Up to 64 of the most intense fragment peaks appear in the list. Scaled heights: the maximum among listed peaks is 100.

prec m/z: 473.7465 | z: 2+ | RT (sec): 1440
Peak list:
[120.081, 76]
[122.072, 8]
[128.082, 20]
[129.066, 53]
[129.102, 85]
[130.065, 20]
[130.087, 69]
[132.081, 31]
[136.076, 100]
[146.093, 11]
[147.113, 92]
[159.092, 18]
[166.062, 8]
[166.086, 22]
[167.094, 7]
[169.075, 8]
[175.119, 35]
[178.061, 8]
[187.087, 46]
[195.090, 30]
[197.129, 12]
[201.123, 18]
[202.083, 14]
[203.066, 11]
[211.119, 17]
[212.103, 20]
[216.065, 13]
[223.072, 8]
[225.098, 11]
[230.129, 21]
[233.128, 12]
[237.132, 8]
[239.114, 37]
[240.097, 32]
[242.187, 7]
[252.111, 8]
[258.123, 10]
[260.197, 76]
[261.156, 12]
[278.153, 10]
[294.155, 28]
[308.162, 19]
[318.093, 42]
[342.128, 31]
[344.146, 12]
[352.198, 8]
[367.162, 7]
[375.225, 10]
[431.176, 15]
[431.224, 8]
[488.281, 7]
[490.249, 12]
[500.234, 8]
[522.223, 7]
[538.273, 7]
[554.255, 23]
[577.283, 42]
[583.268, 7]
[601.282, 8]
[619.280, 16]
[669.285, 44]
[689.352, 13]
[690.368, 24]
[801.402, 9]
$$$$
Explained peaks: 129.102 y1-H2O, 130.087 y1-NH3, 147.113 y1, 239.114 b2-H2O, 240.097 b2-NH3, 242.187 y2-H2O, 260.197 y2, 318.093 int. SDD, 344.146 int. DDI, 352.198 b3-H2O, 375.225 y3, 431.176 int. LSDD, 490.249 y4, 554.255 b5-H2O, 577.283 y5, 669.285 b6-H2O, 690.368 y6, 801.402 y7-NH3
Shortlist:
  QQLSDDIK (confident)
Theoretical neutral mass: 945.4767 Da
Error: +1.8 ppm
Protein: Phosphoenolpyruvate carboxylase (ppc, B4F183)
Species: Proteus mirabilis

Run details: Species in the dataset: Candida albicans and Proteus mirabilis HI4320. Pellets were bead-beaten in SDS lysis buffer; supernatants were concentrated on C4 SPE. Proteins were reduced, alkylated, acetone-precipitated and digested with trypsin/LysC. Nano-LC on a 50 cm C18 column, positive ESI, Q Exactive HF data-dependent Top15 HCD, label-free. Sample conditions: strain: HI4320; medium: KBM cell culture medium; treatment: none (unconditioned medium); time: 5 h. For digestion, trypsin was used. Tandem mass spectra were obtained on Q Exactive HF.